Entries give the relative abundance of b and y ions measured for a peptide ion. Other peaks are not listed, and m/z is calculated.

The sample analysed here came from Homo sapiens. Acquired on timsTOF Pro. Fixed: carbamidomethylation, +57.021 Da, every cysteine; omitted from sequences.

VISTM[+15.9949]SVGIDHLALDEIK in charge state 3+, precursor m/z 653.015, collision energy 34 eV
389.2395 = 0.538 (y3)
504.2664 = 1.000 (y4)
527.2824 = 0.560 (y9(2+))
548.2748 = 0.347 (b5)
612.3351 = 0.578 (y11(2+))
617.3505 = 0.298 (y5)
661.8694 = 0.511 (y12(2+))
688.3876 = 0.467 (y6)
705.3854 = 0.391 (y13(2+))
778.9031 = 0.280 (y14(2+))
801.4716 = 0.369 (y7)
872.9429 = 0.604 (y16(2+))
929.4850 = 0.511 (y17(2+))
938.5306 = 0.249 (y8)
1053.5575 = 0.418 (y9)
1223.6631 = 0.156 (y11)
1409.7634 = 0.276 (y13)

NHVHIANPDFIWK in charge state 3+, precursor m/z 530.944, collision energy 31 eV
252.1091 = 0.631 (b2)
333.1921 = 0.923 (y2)
336.6824 = 0.054 (b6(2+))
351.1775 = 0.625 (b3)
460.2372 = 0.256 (y7(2+))
488.2365 = 1.000 (b4)
499.7438 = 0.720 (b9(2+))
601.3205 = 0.548 (b5)
708.3715 = 0.583 (y5)
738.8910 = 0.435 (y12(2+))
805.4243 = 0.250 (y6)
919.4672 = 0.357 (y7)
990.5043 = 0.292 (y8)
998.4802 = 0.411 (b9)

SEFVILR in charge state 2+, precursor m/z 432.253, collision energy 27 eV
288.2030 = 0.203 (y2)
364.1503 = 0.410 (b3)
401.2871 = 0.703 (y3)
500.3555 = 0.938 (y4)
647.4239 = 1.000 (y5)
776.4665 = 0.688 (y6)

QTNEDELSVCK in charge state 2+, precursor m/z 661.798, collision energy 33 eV
307.1435 = 0.660 (y2)
406.2119 = 0.792 (y3)
493.2439 = 0.444 (y4)
606.3279 = 0.569 (y5)
850.3975 = 1.000 (y7)
979.4401 = 0.819 (y8)
1093.4830 = 0.375 (y9)